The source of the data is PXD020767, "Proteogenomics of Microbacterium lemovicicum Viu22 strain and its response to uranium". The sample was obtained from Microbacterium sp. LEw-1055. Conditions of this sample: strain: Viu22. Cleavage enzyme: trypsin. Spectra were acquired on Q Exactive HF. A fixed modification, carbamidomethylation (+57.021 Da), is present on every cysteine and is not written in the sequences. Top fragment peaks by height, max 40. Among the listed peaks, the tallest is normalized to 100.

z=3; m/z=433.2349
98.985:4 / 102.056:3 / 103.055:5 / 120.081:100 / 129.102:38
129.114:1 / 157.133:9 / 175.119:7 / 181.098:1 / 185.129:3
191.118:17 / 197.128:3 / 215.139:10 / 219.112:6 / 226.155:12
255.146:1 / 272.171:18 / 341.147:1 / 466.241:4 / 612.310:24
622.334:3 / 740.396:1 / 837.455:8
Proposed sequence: FAIEPKPNEPR
ID confidence: 99%
Other contenders: nothing close
Mods: none
Chemical formula: C59H92N16O17
Calculated mass: 1296.6826 Da
Error: +0.2 ppm
Intensity explained: 75%
Bonds covered: 5 of 10
Source protein: Xylose isomerase (xylA, A0A147F4J9)
Position in protein: 177-187
Ions assigned:
98.985:4 [unknown] / 102.056:3 [immonium E] / 103.055:5 [unknown] / 120.081:100 [immonium F] / 129.102:38 [unknown]
129.114:1 [immonium R] / 157.133:9 [AI-CO internal] / 175.119:7 [y1] / 181.098:1 [unknown] / 185.129:3 [AI internal]
191.118:17 [a2] / 197.128:3 [unknown] / 215.139:10 [unknown] / 219.112:6 [b2] / 226.155:12 [PK internal]
255.146:1 [y2-NH3] / 272.171:18 [y2] / 341.147:1 [PNE internal] / 466.241:4 [unknown] / 612.310:24 [y5]
622.334:3 [unknown] / 740.396:1 [unknown] / 837.455:8 [y7]